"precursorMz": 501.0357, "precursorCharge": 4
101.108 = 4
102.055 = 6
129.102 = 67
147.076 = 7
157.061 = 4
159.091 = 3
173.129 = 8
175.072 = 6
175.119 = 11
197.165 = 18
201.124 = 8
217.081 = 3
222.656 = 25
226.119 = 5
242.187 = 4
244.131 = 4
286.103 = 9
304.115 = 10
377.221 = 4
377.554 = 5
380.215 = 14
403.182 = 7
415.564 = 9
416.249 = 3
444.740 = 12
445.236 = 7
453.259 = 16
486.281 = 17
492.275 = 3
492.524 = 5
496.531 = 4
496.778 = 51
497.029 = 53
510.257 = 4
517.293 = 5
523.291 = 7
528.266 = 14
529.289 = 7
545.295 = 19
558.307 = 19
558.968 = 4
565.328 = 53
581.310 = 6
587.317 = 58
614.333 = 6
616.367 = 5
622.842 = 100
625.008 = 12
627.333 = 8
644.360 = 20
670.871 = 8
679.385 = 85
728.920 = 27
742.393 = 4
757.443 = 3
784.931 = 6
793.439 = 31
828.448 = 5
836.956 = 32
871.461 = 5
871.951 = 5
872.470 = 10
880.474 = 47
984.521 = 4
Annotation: 175.119 -> y1; 222.656 -> y3++; 380.215 -> y5++; 444.740 -> y6++; 565.328 -> y8++; 377.221 -> y8+++; 622.842 -> y9++; 415.564 -> y9+++; 679.385 -> y10++; 453.259 -> y10+++; 728.920 -> y11++; 486.281 -> y11+++; 793.439 -> y12++; 529.289 -> y12+++; 836.956 -> y13++; 558.307 -> y13+++; 880.474 -> y14++; 587.317 -> y14+++; 625.008 -> y15+++; 242.187 -> b2; 416.249 -> b4; 545.295 -> b5; 644.360 -> b6; 757.443 -> b7; 872.470 -> b8; 742.393 -> y5-NH3; 984.521 -> y7-NH3; 614.333 -> y9-NH3++; 670.871 -> y10-NH3++; 784.931 -> y12-NH3++; 828.448 -> y13-NH3++; 871.461 -> y14-H2O++; 871.951 -> y14-NH3++; 528.266 -> b5-NH3; 627.333 -> b6-NH3; 492.275 -> b9-NH3++; 101.108 -> a1; 616.367 -> a6; 496.531 -> parent-H2O++++; 496.778 -> parent-NH3++++; 147.076 -> int(SS-CO); 157.061 -> int(SS-H2O); 173.129 -> int(IS-CO); 175.072 -> int(SS); 201.124 -> int(IS); 217.081 -> int(SE); 244.131 -> int(DK); 286.103 -> int(SSE-H2O); 304.115 -> int(SSE); 403.182 -> int(SSEV); 102.055 -> E immonium; 159.091 -> W immonium; 497.029 -> parent-NH3++++ isotope
Peptide: KISSEVLDKLEWEIRR [0.99]
PTMs: none; Explained intensity: 87%; Bonds covered: 12 of 15; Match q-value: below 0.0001; Observed mass: 2000.114 Da; Residues the ladder does not order: K9-L10, W12-E13, I14-R15

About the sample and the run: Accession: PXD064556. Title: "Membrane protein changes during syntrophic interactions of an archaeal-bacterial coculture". The study covers Nitratidesulfovibrio vulgaris str. Hildenborough and Methanococcus maripaludis S2. Recorded for this sample: treatment: monoculture; material: whole cells; medium: CCMA medium, anaerobic, 37 °C; time: stationary phase. Digestion enzyme: trypsin. The spectra come from Orbitrap Exploris 480, and fragmentation was by HCD.